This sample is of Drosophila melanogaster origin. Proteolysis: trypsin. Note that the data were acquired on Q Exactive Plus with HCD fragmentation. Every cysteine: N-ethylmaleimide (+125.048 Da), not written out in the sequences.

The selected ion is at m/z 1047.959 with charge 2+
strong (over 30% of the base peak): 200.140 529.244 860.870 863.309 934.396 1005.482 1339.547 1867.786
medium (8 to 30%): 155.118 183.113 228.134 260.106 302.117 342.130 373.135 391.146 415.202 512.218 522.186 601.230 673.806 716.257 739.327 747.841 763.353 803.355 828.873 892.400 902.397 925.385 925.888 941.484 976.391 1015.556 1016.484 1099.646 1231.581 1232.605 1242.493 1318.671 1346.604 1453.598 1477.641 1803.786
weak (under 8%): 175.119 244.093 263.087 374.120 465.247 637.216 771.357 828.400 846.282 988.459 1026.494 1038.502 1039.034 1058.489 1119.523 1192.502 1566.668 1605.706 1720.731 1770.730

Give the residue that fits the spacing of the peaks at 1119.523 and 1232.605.
Gap 113.082: leucine or isoleucine (L/I), residue mass 113.084.

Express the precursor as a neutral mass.
2093.903 Da; that is (m/z − 1.00728) times 2.

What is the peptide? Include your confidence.
  NIPGM(ox)LNPHELPEDMQDE (confidence 0.99)

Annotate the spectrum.
m/z 200.140: a(2)
m/z 228.134: b(2)
m/z 244.093: internal-QD
m/z 260.106: internal-MQ
m/z 263.087: y(2)
m/z 302.117: internal-PGM(ox)
m/z 342.130: internal-PED
m/z 373.135: y(3)-H2O
m/z 374.120: y(3)-NH3
m/z 391.146: y(3)
m/z 415.202: internal-IPGM(ox)
m/z 465.247: b(5)-CH4SO
m/z 512.218: b(5)-NH3
m/z 522.186: y(4)
m/z 529.244: b(5)
m/z 601.230: internal-PEDMQ
m/z 637.216: y(5)
m/z 716.257: internal-PEDMQD
m/z 846.282: y(7)-NH3
m/z 863.309: y(7)
m/z 902.397: y(16)-CH4SO++
m/z 925.385: y(16)-H2O++
m/z 925.888: y(16)-NH3++
m/z 934.396: y(16)++
m/z 976.391: y(8)
m/z 1119.523: b(10)
m/z 1232.605: b(11)
m/z 1242.493: y(10)
m/z 1339.547: y(11)
m/z 1453.598: y(12)
m/z 1566.668: y(13)
m/z 1770.730: y(15)
m/z 1803.786: y(16)-CH4SO
m/z 1867.786: y(16)

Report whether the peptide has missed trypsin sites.
None.

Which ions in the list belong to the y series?
y2, y3, y4, y5, y7, y8, y10, y11, y12, y13, y15 and y16.

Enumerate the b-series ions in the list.
b2, b5, b10 and b11.